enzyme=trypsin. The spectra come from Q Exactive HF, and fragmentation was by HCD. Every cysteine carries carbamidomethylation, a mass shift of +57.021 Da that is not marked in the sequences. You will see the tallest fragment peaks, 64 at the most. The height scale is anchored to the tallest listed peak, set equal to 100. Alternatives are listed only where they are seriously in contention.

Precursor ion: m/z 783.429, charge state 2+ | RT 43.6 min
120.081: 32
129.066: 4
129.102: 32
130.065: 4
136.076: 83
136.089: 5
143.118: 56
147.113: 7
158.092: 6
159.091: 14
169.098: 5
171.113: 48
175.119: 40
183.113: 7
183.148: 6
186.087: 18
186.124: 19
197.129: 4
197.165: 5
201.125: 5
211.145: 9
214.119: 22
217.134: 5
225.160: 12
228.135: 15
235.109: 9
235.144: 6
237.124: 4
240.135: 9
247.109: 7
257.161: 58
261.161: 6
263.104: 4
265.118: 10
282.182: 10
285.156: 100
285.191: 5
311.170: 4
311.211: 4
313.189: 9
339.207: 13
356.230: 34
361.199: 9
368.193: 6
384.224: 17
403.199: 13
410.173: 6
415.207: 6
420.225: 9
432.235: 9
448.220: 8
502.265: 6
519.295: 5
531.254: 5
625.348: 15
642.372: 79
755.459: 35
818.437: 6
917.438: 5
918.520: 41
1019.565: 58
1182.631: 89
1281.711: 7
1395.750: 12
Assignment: VAGGVYTYLPLAWR (0.99)
Modified residues: none; Share of listed intensity explained: 77%; Observed mass: 1564.843 Da; Order taken from the database: V1-A2, P10-L11
Assignments:
120.081: 32 = n/a
129.066: 4 = internal-AG
129.102: 32 = n/a
130.065: 4 = n/a
136.076: 83 = imm. Y
136.089: 5 = n/a
143.118: 56 = a(2)
147.113: 7 = n/a
158.092: 6 = y(1)-NH3
159.091: 14 = imm. W
169.098: 5 = n/a
171.113: 48 = b(2)
175.119: 40 = y(1)
183.113: 7 = n/a
183.148: 6 = internal-LP-CO
186.087: 18 = internal-AGG
186.124: 19 = n/a
197.129: 4 = n/a
197.165: 5 = n/a
201.125: 5 = n/a
211.145: 9 = internal-LP
214.119: 22 = internal-GGV
217.134: 5 = n/a
225.160: 12 = n/a
228.135: 15 = b(3)
235.109: 9 = n/a
235.144: 6 = n/a
237.124: 4 = internal-YT-CO
240.135: 9 = n/a
247.109: 7 = internal-YT-H2O
257.161: 58 = a(4)
261.161: 6 = n/a
263.104: 4 = n/a
265.118: 10 = internal-YT
282.182: 10 = internal-PLA
285.156: 100 = b(4)
285.191: 5 = n/a
311.170: 4 = n/a
311.211: 4 = n/a
313.189: 9 = n/a
339.207: 13 = n/a
356.230: 34 = a(5)
361.199: 9 = y(2)
368.193: 6 = n/a
384.224: 17 = b(5)
403.199: 13 = n/a
410.173: 6 = n/a
415.207: 6 = y(3)-NH3
420.225: 9 = n/a
432.235: 9 = y(3)
448.220: 8 = n/a
502.265: 6 = n/a
519.295: 5 = n/a
531.254: 5 = n/a
625.348: 15 = y(5)-NH3
642.372: 79 = y(5)
755.459: 35 = y(6)
818.437: 6 = n/a
917.438: 5 = n/a
918.520: 41 = y(7)
1019.565: 58 = y(8)
1182.631: 89 = y(9)
1281.711: 7 = y(10)
1395.750: 12 = y(12)